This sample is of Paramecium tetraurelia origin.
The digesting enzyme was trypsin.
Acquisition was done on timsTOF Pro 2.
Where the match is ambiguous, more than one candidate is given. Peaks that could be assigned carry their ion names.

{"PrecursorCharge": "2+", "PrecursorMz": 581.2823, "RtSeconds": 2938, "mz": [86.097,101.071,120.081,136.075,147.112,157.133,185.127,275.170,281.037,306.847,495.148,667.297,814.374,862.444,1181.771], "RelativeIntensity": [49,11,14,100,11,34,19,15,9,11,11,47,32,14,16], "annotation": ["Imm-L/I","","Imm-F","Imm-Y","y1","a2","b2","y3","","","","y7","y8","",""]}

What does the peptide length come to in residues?
Peptide length = 11 residues.

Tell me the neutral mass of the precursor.
Take the m/z, subtract 1.00728, multiply what remains by 2, and you get 1160.550 Da.

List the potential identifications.
ALYFGGYDAGK
Posterior probability: 99%

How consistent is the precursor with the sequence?
m/z (calc) = 581.2824; error = -0.2 ppm.

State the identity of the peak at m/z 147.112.
m/z 147.112 is identified as y1, representing the last residue (K), charge 1+.

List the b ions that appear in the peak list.
b2.